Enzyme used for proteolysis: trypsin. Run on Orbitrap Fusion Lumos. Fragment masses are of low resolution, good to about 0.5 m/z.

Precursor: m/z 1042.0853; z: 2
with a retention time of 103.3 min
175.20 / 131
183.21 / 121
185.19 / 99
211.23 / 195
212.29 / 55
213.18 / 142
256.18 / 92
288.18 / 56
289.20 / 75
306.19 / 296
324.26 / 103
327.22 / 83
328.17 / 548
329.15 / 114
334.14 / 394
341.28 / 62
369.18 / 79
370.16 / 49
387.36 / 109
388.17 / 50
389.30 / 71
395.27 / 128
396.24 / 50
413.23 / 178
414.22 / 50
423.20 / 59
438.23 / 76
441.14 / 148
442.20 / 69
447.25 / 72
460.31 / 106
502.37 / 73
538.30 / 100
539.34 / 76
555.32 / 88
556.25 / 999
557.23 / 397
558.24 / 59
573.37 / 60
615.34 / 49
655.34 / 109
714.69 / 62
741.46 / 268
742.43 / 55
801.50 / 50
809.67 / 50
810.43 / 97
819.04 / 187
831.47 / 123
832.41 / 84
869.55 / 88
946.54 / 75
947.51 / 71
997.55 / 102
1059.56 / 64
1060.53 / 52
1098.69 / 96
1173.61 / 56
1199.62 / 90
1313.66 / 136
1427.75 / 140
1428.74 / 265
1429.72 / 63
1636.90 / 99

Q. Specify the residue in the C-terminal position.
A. Arginine, written R.

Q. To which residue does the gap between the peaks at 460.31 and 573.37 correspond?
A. The residue matching the gap of 113.06 is leucine or isoleucine (L/I), residue mass 113.08.

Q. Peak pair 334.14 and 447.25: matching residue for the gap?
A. The step is 113.11; leucine or isoleucine (L/I) has residue mass 113.08 and matches it.

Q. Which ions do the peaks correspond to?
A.
y1 +R: 175.20
y2 +L: 288.18
y3 +T: 389.30
y4 +A: 460.31
y5 +L: 573.37
y7 +PA: 741.46
y8 +Q: 869.55
y9 +Q: 997.55
y10 +T: 1098.69
y11 +T: 1199.62
y12 +N: 1313.66
y15 +PLL: 1636.90
y15^2: 819.04
b2 +WF: 334.14
b3 +I: 447.25
y5-18: 555.32
y5-17: 556.25
a2: 306.19
y5-17 isotope: 557.23

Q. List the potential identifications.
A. {"WFIPLLNTTQQPALATLR": 0.99}

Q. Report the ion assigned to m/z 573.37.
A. m/z 573.37: y5, the last 5 residues (LATLR), charge 1+.

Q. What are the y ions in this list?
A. y1, y2, y3, y4, y5, y7, y8, y9, y10, y11, y12 and y15.